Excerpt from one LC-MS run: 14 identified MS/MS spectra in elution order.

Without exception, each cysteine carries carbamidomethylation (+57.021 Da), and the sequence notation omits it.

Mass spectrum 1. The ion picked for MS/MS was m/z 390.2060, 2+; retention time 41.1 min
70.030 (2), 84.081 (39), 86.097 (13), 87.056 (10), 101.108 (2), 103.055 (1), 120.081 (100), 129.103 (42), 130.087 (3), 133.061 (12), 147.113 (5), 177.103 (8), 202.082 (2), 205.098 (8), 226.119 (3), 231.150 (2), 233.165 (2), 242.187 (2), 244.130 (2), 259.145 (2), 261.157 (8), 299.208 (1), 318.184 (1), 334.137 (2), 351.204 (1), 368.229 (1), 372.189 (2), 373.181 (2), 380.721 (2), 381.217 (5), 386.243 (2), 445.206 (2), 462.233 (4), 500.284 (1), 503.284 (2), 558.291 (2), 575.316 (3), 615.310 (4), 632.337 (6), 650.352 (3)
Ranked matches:
1) FGLKSNN - 99%
Modified residues: none; Share of listed intensity explained: 71%
Fragment annotation:
84.081 → Imm-K-NH3
86.097 → Imm-L/I
87.056 → Imm-N
101.108 → Imm-K
120.081 → Imm-F
133.061 → y1+
177.103 → a2+
202.082 → internal SN
205.098 → b2+
242.187 → internal LK
299.208 → internal GLK
318.184 → b3+
334.137 → y3+
386.243 → internal GLKS
445.206 → y4-NH3+
462.233 → y4+
558.291 → y5-NH3+
575.316 → y5+
615.310 → y6-NH3+
632.337 → y6+

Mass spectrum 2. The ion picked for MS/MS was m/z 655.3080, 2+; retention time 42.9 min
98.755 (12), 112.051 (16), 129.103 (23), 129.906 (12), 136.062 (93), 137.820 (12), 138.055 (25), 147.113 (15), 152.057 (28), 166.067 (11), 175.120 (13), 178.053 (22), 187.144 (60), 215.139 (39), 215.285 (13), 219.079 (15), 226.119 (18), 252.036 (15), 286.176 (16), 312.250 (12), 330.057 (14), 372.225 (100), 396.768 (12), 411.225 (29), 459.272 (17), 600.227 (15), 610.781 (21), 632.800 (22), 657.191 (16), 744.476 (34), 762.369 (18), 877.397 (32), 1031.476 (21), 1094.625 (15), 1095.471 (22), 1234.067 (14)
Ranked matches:
1) TIAM(+15.99)DSTDGVQR - 99%
Modified residues: oxidation on M4; Share of listed intensity explained: 27%
Fragment annotation:
175.120 → y1+
187.144 → a2+
215.139 → b2+
286.176 → b3+
459.272 → y4+
762.369 → y7+
877.397 → y8+
1031.476 → y10-CH4SO+
1095.471 → y10+

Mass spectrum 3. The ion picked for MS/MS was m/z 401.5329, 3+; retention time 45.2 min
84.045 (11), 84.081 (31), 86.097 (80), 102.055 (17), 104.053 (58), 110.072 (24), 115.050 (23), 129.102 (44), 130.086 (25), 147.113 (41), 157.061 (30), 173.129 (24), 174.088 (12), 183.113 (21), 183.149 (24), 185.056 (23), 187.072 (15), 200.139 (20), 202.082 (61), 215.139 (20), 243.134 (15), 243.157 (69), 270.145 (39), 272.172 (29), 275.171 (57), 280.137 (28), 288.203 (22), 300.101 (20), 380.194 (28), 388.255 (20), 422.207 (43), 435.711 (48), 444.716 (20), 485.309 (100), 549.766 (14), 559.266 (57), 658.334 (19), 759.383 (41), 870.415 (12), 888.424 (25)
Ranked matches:
1) SNIETVHGSMK - 99%
Modified residues: none; Share of listed intensity explained: 61%
Fragment annotation:
84.045 → Imm-E-H2O
84.081 → Imm-K-NH3
86.097 → Imm-L/I
102.055 → Imm-E
104.053 → Imm-M
110.072 → Imm-H
129.102 → y1-H2O+
130.086 → y1-NH3+
147.113 → y1+
174.088 → a2+
185.056 → b2-NH3+
202.082 → b2+
215.139 → internal IE-CO
243.134 → internal IE
280.137 → y5++
380.194 → y7++
422.207 → y4+
435.711 → y8-H2O++
444.716 → y8++
549.766 → y10-NH3++
559.266 → y5+
658.334 → y6+
759.383 → y7+
870.415 → y8-H2O+
888.424 → y8+

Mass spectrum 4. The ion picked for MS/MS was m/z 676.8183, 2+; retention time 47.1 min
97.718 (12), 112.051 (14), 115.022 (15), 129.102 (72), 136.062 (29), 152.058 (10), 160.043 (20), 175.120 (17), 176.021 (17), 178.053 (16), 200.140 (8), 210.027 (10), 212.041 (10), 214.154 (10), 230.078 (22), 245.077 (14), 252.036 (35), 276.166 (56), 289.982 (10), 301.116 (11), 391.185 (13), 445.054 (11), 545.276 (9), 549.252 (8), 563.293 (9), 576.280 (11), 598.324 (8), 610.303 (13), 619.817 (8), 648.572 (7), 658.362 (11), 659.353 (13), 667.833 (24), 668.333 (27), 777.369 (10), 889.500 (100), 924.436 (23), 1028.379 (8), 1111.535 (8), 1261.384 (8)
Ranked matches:
1) DNAKFVEGTKED - 99%
Modified residues: none; Share of listed intensity explained: 17%
Fragment annotation:
230.078 → b2+
245.077 → y2-H2O+
301.116 → b3+
391.185 → y3+
549.252 → y5+
576.280 → b5+
610.303 → b11++
777.369 → y7+
924.436 → y8+

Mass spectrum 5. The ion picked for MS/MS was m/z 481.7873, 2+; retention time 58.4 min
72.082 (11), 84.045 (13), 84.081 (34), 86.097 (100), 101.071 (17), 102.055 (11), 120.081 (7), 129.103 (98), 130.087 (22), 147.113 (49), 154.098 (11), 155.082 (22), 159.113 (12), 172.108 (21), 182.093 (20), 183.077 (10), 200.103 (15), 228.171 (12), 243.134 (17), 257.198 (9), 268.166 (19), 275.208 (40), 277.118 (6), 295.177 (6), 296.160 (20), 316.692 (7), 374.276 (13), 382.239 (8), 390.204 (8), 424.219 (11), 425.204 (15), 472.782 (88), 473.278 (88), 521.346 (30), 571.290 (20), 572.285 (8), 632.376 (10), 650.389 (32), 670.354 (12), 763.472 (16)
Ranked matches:
1) QAIEFVKK - 99%
Modified residues: none; Share of listed intensity explained: 93%
Fragment annotation:
72.082 → Imm-V
84.045 → Imm-E-H2O
84.081 → Imm-K-NH3
86.097 → Imm-L/I
101.071 → a1+
102.055 → Imm-E
120.081 → Imm-F
129.103 → y1-H2O+
130.087 → y1-NH3+
147.113 → y1+
172.108 → a2+
182.093 → b2-H2O+
183.077 → b2-NH3+
200.103 → b2+
228.171 → internal VK
243.134 → internal IE
257.198 → y2-H2O+
275.208 → y2+
277.118 → internal EF
295.177 → b3-H2O+
296.160 → b3-NH3+
316.692 → y5-H2O++
374.276 → y3+
382.239 → y6++
390.204 → internal IEF
424.219 → b4-H2O+
425.204 → b4-NH3+
472.782 → parent-H2O++
473.278 → parent-NH3++
521.346 → y4+
571.290 → b5-H2O+
632.376 → y5-H2O+
650.389 → y5+
670.354 → b6-H2O+
763.472 → y6+

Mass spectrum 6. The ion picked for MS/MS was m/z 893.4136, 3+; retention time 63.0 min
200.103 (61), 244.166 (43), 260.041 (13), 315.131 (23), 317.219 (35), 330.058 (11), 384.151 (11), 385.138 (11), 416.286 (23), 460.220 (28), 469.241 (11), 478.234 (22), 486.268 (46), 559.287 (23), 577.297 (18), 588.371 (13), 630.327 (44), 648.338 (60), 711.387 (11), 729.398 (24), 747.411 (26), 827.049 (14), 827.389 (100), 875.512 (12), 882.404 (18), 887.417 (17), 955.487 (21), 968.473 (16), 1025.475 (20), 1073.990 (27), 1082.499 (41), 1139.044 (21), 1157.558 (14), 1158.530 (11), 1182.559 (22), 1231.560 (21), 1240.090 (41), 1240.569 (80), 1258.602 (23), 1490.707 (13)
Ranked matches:
1) AQDSLNDNTTKTMTSDKPEDNQPK - 99%
Modified residues: none; Share of listed intensity explained: 63%
Fragment annotation:
200.103 → b2+
244.166 → y2+
315.131 → b3+
384.151 → b4-H2O+
385.138 → b4-NH3+
469.241 → y4-NH3+
486.268 → y4+
827.049 → y22+++
827.389 → y7+
887.417 → parent-H2O+++
955.487 → y8+
1025.475 → y18++
1073.990 → y19-NH3++
1082.499 → y19++
1139.044 → y20++
1157.558 → y10+
1182.559 → y21++
1231.560 → y22-NH3++
1240.090 → y22++
1240.569 → y11-H2O+
1258.602 → y11+
1490.707 → y13+

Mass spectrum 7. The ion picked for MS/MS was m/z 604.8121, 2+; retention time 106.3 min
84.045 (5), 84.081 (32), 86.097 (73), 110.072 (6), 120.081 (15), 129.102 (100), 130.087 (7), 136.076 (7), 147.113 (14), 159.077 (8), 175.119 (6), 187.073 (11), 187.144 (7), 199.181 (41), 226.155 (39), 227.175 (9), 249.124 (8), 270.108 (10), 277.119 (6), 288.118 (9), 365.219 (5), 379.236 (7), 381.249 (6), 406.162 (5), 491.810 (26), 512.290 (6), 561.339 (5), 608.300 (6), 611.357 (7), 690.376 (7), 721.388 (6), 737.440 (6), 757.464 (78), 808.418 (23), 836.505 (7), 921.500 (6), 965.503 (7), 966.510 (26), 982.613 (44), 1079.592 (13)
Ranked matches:
1) GETLSIQDFAK - 99%
Modified residues: none; Share of listed intensity explained: 46%
Fragment annotation:
84.045 → Imm-E-H2O
84.081 → Imm-K-NH3
86.097 → Imm-L/I
120.081 → Imm-F
129.102 → y1-H2O+
130.087 → y1-NH3+
147.113 → y1+
159.077 → a2+
187.073 → b2+
270.108 → b3-H2O+
288.118 → b3+
365.219 → y3+
608.300 → y5+
721.388 → y6+
808.418 → y7+
921.500 → y8+

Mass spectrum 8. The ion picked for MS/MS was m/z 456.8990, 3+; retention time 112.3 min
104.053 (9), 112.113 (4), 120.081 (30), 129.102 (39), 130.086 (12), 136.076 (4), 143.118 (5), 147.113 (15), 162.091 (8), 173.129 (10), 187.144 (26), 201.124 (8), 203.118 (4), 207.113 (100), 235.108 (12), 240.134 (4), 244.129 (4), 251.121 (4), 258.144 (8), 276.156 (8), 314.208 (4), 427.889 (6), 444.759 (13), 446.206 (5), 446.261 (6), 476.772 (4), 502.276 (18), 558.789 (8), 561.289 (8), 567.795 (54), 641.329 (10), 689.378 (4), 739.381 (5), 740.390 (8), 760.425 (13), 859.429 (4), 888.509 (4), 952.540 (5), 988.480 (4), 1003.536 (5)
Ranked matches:
1) SFMDKAKDAVEK - 99%
Modified residues: none; Share of listed intensity explained: 78%
Fragment annotation:
104.053 → Imm-M
120.081 → Imm-F
129.102 → y1-H2O+
130.086 → y1-NH3+
147.113 → y1+
207.113 → a2+
235.108 → b2+
244.129 → internal DK
258.144 → y2-H2O+
276.156 → y2+
427.889 → y11+++
444.759 → y8++
446.206 → internal MDKA
446.261 → y4+
502.276 → y9++
558.789 → y10-H2O++
561.289 → y5+
567.795 → y10++
641.329 → y11++
689.378 → y6+
760.425 → y7+
888.509 → y8+
1003.536 → y9+

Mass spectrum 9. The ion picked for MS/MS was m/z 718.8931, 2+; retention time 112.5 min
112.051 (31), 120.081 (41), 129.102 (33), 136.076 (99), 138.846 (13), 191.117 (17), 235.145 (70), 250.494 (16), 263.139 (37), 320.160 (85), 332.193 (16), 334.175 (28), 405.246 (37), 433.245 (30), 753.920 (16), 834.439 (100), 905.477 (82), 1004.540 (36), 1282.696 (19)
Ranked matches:
1) VYGLVAPLYEQGK - 99%
Modified residues: none; Share of listed intensity explained: 81%
Fragment annotation:
129.102 → y1-H2O+
136.076 → Imm-Y
235.145 → a2+
263.139 → b2+
320.160 → b3+
332.193 → y3+
334.175 → internal YGL
405.246 → a4+
433.245 → b4+
834.439 → y7+
905.477 → y8+
1004.540 → y9+

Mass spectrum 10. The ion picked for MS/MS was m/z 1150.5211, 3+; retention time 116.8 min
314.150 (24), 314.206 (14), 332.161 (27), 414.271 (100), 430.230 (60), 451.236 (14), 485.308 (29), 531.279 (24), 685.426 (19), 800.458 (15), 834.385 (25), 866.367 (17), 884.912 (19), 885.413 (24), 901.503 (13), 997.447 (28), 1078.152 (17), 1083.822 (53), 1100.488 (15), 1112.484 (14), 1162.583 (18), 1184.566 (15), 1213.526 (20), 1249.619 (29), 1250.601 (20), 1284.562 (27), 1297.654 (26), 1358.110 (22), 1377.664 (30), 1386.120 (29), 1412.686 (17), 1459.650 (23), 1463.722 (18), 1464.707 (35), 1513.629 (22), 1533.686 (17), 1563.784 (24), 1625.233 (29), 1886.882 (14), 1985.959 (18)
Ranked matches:
1) TVPSFFGGSADLAGSNKSNVNDATDYSSETPEGK - 90%
Modified residues: none; Share of listed intensity explained: 44%
Fragment annotation:
314.150 → internal PSF-H2O
332.161 → internal PSF
430.230 → y4+
531.279 → y5+
834.385 → y8+
997.447 → y9+
1083.822 → y32+++
1100.488 → y21++
1112.484 → y10+
1213.526 → y11+
1250.601 → b13+
1284.562 → y12+
1386.120 → y28++
1459.650 → y29++
1513.629 → y14+
1625.233 → y32++
Probable second peptide in the scan: TIVFNTNHQELDGSETVVSGASCTTNSLAPVAK [z=3] - b3+ 314.206, y4+ 414.271, y5+ 485.308, y7+ 685.426, b10+ 1184.566, b11+ 1297.654, b12+ 1412.686, y15+ 1463.722

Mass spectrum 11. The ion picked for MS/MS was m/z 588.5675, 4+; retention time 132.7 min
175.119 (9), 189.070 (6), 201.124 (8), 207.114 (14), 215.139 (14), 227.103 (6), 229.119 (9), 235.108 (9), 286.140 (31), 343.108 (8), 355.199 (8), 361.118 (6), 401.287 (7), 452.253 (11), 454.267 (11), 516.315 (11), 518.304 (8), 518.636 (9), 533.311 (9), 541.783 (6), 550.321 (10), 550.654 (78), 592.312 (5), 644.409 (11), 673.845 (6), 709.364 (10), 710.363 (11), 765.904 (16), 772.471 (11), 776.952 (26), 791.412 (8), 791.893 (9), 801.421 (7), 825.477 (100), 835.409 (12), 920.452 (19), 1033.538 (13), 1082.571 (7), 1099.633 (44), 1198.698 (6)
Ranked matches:
1) GDMGVEIPPEKVPMVQKDLIR - 99%
Modified residues: none; Share of listed intensity explained: 71%
Fragment annotation:
175.119 → y1+
189.070 → internal MG
201.124 → internal VE-CO
227.103 → internal PE
229.119 → internal VE
286.140 → internal GVE
343.108 → b4-H2O+
355.199 → internal PEK
361.118 → b4+
401.287 → y3+
452.253 → internal PPEK
454.267 → internal PEKV
516.315 → y4+
518.304 → y13+++
518.636 → y13+++ isotope
550.321 → y9++
550.654 → y14+++
644.409 → y5+
772.471 → y6+
776.952 → y13++
825.477 → y14++
1099.633 → y9+
1198.698 → y10+

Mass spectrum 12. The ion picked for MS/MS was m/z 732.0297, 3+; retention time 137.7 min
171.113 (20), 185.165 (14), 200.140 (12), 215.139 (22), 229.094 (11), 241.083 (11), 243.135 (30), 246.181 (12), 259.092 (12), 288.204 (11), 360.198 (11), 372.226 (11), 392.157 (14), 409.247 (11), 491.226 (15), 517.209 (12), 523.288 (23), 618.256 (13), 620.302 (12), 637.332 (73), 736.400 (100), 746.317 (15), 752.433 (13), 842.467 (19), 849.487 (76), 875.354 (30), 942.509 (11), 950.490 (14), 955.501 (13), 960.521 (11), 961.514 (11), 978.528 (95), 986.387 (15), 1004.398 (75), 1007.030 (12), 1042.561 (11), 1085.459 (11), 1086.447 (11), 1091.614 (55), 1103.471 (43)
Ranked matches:
1) AVDCATQEEVIELVNNYVK - 99%
Modified residues: only the fixed ones; Share of listed intensity explained: 84%
Fragment annotation:
171.113 → b2+
215.139 → internal IE-CO
229.094 → internal NN
241.083 → internal EE-H2O
243.135 → internal IE
246.181 → y2+
259.092 → internal EE
392.157 → internal NNY
409.247 → y3+
491.226 → internal VNNY
517.209 → b5+
523.288 → y4+
618.256 → b6+
620.302 → y5-NH3+
637.332 → y5+
736.400 → y6+
746.317 → b7+
849.487 → y7+
875.354 → b8+
960.521 → y8-H2O+
978.528 → y8+
986.387 → b9-H2O+
1004.398 → b9+
1085.459 → b10-H2O+
1086.447 → b10-NH3+
1091.614 → y9+
1103.471 → b10+

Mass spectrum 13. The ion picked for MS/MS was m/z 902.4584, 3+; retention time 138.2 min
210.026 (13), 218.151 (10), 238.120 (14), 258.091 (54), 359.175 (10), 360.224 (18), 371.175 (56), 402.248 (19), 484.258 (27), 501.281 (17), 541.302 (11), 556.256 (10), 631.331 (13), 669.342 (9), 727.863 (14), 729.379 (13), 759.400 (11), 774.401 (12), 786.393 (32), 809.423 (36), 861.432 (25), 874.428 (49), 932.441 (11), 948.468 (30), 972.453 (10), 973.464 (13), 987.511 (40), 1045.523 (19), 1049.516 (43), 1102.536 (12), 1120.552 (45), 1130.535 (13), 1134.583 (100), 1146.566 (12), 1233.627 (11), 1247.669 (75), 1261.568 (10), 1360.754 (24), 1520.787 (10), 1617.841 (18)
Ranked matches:
1) AGIEGLDEFLTGPTAIATSSEDAVAAAK - 90%
Modified residues: none; Share of listed intensity explained: 27%
Fragment annotation:
218.151 → y2+
360.224 → y4+
541.302 → b6+
774.401 → y8+
861.432 → y9+
932.441 → b9+
948.468 → y10+
1045.523 → b10+
1049.516 → y11+
1102.536 → y12-H2O+
1120.552 → y12+
1146.566 → b11+
1233.627 → y13+
Probable second peptide in the scan: NMITGAAQMDGGILVVSAADGPMPQTR [z=3] - b3+ 359.175, y4+ 501.281, y7+ 786.393, y9+ 972.453, y11+ 1130.535

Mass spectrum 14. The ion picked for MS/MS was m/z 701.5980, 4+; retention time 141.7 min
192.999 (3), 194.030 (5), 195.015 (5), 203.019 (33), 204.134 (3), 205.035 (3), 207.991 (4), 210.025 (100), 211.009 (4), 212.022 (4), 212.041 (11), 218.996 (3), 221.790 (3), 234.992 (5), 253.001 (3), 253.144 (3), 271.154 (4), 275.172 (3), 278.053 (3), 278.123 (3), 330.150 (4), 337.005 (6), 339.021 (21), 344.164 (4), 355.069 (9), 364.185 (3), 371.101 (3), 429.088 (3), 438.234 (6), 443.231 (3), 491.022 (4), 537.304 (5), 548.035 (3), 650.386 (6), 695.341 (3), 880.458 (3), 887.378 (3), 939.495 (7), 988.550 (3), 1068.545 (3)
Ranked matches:
1) ATEEQAQELLNNVNYFGTMLVYAGK - 90%
Modified residues: none; Share of listed intensity explained: 12%
Fragment annotation:
204.134 → y2+
275.172 → y3+
438.234 → y4+
537.304 → y5+
650.386 → y6+
887.378 → b8+
939.495 → y9+
1068.545 → y10-H2O+

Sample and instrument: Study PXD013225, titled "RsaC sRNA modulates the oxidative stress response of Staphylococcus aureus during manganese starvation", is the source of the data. Sample: Staphylococcus aureus. The study examines how the atypical small RNA RsaC of Staphylococcus aureus controls the oxidative stress response, manganese import and nutritional immunity. Label-free proteomics compared cytoplasmic proteins of tested strains grown for 6 h in BHI or in manganese-depleted (chelex-treated) BHI with or without added MnCl2. Sample conditions: material: cytoplasmic proteins; method: label-free nanoLC-MS/MS. The digestion used trypsin.